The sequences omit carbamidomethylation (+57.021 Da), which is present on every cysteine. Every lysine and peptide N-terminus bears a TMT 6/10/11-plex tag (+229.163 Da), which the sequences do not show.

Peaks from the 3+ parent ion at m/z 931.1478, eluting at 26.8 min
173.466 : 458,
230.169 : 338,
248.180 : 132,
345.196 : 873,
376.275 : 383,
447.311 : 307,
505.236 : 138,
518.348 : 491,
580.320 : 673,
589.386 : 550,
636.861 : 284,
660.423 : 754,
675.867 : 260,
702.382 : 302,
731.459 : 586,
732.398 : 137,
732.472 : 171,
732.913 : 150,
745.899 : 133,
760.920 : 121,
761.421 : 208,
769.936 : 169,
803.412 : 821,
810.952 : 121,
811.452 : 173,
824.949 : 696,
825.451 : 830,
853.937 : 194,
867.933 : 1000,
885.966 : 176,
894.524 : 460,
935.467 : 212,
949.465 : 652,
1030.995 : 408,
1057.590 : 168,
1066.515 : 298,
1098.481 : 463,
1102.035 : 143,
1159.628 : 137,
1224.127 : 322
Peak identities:
m/z 376.28: y1
m/z 447.31: y2
m/z 518.35: y3
m/z 589.39: y4
m/z 660.42: y5
m/z 731.46: y6
m/z 894.52: y7
m/z 1057.59: y8
m/z 1224.13: y19++
m/z 345.20: b1
m/z 1159.63: b7
m/z 580.32: b7++
m/z 636.86: b8++
m/z 702.38: b9++
m/z 745.90: b10++
m/z 803.41: b11++
m/z 867.93: b12++
m/z 949.47: b13++
m/z 1031.00: b14++
m/z 1066.52: b15++
m/z 1102.04: b16++
m/z 230.17: tag ion
What it could be:
  N[+0.9840]GKGEVDLMSDEYYAAAAAK: 0.99
Modifications: deamidation on N1
Chemical formula: C114[13C]12H198N25[15N]3O40S
Monoisotopic mass: 2790.4354 Da
Explained intensity: 68%
Bonds covered: 14 of 19
Taxon: Chaetomium thermophilum
Order not fixed by the main ion series: G2-D7

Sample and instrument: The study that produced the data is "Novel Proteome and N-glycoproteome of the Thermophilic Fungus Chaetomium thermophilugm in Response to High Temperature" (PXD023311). In terms of species, the sample is from Thermochaetoides thermophila. Conditions of this sample: strain: CGMCC 3.17990; material: mycelium; medium: CCM medium; time: 3 days growth; temperature: 30, 50 and 55 °C mixed in one TMT set; fraction: 10. Peptides were produced with trypsin as the protease. Instrument: Q Exactive Plus (fragmentation by HCD).